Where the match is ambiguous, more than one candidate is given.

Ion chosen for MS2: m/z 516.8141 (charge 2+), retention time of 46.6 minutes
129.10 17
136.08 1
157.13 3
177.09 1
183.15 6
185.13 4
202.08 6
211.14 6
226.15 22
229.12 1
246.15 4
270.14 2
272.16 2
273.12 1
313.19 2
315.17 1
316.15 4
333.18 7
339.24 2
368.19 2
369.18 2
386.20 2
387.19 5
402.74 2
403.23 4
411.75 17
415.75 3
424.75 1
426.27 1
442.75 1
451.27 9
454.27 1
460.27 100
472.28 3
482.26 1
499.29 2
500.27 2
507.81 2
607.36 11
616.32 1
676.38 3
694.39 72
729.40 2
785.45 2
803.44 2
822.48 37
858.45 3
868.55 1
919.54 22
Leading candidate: IPKSFTRLA (confidence 99%)
Modifications: none | Elemental formula: C48H81N13O12 | Bonds covered: 5 of 8 | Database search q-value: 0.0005 | Source protein: Cytochrome P450 2E1 (CYP2E1, P05181) | Location: 53-61 | Taxon: Homo sapiens
Assigned peaks:
460.27 → y8++
694.39 → y6
822.48 → y7
226.15 → internal PK
919.54 → y8
411.75 → y7++
607.36 → y5
451.27 → y8-H2O++
183.15 → a2
211.14 → b2
403.23 → y7-NH3++
185.13 → y2-H2O
415.75 → b7++
676.38 → y6-H2O
339.24 → b3
313.19 → internal PKS
507.81 → prec-H2O++
402.74 → y7-H2O++
426.27 → b4

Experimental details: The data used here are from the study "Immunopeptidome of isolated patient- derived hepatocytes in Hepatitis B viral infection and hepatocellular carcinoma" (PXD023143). Sample species: Homo sapiens. Recorded for this sample: extract: HLA-I bound peptides (immunoprecipitation). The spectra come from peptides that were not subjected to protease digestion. The fragmentation method was HCD, and the measurements were made on Orbitrap Fusion Lumos.